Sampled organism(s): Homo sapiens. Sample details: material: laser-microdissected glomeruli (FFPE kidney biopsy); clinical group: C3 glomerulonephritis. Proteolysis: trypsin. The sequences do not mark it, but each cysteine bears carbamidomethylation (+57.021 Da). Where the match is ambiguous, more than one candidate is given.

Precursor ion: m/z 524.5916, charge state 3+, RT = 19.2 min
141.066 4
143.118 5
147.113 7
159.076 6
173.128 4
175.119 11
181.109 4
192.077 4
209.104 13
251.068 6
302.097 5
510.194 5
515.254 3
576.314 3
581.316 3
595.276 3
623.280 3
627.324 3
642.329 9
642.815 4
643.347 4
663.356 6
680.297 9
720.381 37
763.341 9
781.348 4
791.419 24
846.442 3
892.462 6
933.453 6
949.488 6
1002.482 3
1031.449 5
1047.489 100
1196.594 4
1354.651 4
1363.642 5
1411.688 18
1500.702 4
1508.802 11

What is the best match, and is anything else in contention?
AHGQ(deam)DLGTAGSCLRK - 0.95

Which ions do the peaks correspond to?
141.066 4 ?
143.118 5 ?
147.113 7 y1
159.076 6 ?
173.128 4 ?
175.119 11 ?
181.109 4 a2
192.077 4 ?
209.104 13 b2
251.068 6 ?
302.097 5 int. GQ(deam)D
510.194 5 b5
515.254 3 ?
576.314 3 ?
581.316 3 ?
595.276 3 ?
623.280 3 b6
627.324 3 ?
642.329 9 ?
642.815 4 ?
643.347 4 ?
663.356 6 y5
680.297 9 b7
720.381 37 y6
763.341 9 b8-H2O
781.348 4 b8
791.419 24 y7
846.442 3 ?
892.462 6 y8
933.453 6 ?
949.488 6 y9
1002.482 3 ?
1031.449 5 ?
1047.489 100 ?
1196.594 4 ?
1354.651 4 ?
1363.642 5 y13
1411.688 18 ?
1500.702 4 y14
1508.802 11 ?

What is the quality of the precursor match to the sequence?
With a calculated m/z of 524.5913, the error comes to +0.5 ppm.